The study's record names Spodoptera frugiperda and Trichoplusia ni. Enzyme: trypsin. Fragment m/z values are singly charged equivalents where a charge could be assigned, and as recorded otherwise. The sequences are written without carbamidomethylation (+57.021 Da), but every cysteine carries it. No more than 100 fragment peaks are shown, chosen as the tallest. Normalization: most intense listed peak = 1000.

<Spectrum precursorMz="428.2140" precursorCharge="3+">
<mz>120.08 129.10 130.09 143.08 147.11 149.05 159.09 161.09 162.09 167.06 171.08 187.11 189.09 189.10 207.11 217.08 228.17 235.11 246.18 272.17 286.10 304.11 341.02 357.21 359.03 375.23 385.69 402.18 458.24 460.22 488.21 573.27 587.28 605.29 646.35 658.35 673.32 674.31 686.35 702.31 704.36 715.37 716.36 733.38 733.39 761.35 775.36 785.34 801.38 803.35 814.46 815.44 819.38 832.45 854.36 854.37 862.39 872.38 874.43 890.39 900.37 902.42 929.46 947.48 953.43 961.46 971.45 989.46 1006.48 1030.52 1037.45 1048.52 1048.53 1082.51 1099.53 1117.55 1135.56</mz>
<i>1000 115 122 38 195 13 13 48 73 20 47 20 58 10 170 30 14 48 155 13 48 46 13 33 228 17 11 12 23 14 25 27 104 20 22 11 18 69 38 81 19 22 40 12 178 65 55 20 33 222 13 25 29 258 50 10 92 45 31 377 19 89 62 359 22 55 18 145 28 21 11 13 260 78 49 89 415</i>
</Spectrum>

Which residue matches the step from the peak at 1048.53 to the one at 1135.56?
The gap comes to 87.03. The residue that fits is serine (S), residue mass 87.03.

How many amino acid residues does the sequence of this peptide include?
Residues: 11.

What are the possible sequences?
1. FSTDVSRDEVK | secure, 99%

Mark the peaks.
mz,ion
120.08,F immonium
129.10,y1-H2O
130.09,y1-NH3
147.11,y1
161.09,internal ST-CO
171.08,internal ST-H2O
187.11,internal VS
189.09,internal ST
207.11,a2
228.17,y2-H2O
235.11,b2
246.18,y2
286.10,internal STD-H2O
304.11,internal STD
357.21,y3-H2O
458.24,internal DVSR
488.21,internal SRDE
715.37,y6-H2O
716.36,y6-NH3
733.39,y6
832.45,y7
947.48,y8
1030.52,y9-H2O
1037.45,b9
1048.53,y9
1117.55,y10-H2O
1135.56,y10

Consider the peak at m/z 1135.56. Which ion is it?
m/z 1135.56 is labelled y10, which refers to the last 10 residues (STDVSRDEVK), charge 1+.